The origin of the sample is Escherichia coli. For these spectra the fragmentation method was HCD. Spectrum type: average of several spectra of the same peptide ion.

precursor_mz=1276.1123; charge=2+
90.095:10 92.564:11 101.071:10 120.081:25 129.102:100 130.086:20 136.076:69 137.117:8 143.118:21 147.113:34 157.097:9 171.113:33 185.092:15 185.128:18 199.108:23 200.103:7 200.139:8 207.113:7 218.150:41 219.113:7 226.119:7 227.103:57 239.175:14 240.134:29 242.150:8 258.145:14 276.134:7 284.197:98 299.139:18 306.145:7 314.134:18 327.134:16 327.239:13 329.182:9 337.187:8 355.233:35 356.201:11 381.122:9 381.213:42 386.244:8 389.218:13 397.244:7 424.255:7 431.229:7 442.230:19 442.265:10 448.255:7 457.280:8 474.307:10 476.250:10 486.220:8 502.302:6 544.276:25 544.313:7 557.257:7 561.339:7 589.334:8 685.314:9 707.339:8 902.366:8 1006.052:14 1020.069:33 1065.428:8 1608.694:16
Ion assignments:
147.113 y1
218.150 y2
381.213 y3
544.276 y4
707.339 y5
1608.694 y14
171.113 b2
284.197 b3
355.233 b4
502.302 b5
589.334 b6
129.102 y1-18
130.086 y1-17
200.139 y2-18
143.118 a2
327.239 a4
474.307 a5
561.339 a6
157.097 internal SP-28
185.092 internal SP
185.128 internal LA
199.108 internal PE-28
200.103 internal AQ
219.113 internal AF
227.103 internal PE
240.134 internal EK-18
258.145 internal EK
299.139 internal YY-28
306.145 internal AFS
314.134 internal SPE
327.134 internal YY
381.122 internal CNY
442.230 internal SPEK
486.220 internal PGTTE
557.257 internal PGTTEA
101.071 imm(Q)
120.081 imm(F)
136.076 imm(Y)
Rank 1: GLLAFSPEKPGTTEAQCNYYYAK - almost certain
Formula: C116H171N27O36S
Monoisotopic mass: 2550.2101 Da
Share of listed intensity explained: 78%
Cleavages seen: 11 of 22
Source protein: Soluble lytic murein transglycosylase (slt, P0AGC3)
Stretches of unproven order: G1-L2, P7-K9, P10-N18